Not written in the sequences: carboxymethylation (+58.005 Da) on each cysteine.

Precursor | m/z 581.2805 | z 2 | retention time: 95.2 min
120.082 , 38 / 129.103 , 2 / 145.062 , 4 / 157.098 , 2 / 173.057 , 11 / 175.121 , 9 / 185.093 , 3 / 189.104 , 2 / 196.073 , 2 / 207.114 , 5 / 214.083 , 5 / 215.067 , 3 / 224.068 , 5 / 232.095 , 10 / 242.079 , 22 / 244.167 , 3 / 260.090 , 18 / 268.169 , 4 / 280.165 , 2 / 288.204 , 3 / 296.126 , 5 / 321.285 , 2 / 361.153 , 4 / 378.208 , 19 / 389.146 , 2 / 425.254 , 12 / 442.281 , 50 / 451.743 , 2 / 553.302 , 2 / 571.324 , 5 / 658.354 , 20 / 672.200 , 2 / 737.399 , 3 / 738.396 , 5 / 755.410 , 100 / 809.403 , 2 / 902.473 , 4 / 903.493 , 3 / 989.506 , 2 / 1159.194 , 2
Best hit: DGSFPSEPGLR (prob. 99%)
Formula: C50H76N14O18 | Mass error: +0.2 ppm | Matched intensity: 86% | Cleavages seen: 8 of 10 | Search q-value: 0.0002 | Protein: Cdc42 effector protein 1 (CDC42EP1, Q00587) | Location: 178-188
Explained peaks: 120.082 immonium F, 145.062 a2, 157.098 PS-CO internal, 173.057 b2, 175.121 y1, 185.093 PS internal, 232.095 a3, 242.079 b3-H2O, 260.090 b3, 268.169 PGL internal, 288.204 y2, 378.208 y7²⁺, 389.146 b4-H2O, 425.254 y4-NH3, 442.281 y4, 451.743 y8²⁺, 571.324 y5, 658.354 y6, 737.399 y7-H2O, 755.410 y7, 902.473 y8, 989.506 y9

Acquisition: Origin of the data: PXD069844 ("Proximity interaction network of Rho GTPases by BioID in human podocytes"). Organism(s): Homo sapiens. Conditions of this sample: material: immortalized podocytes, streptavidin pulldown; treatment: BioID bait Cdc42; genotype: nucleotide-free mutant. enzyme=trypsin. Instrument of acquisition: Orbitrap Fusion.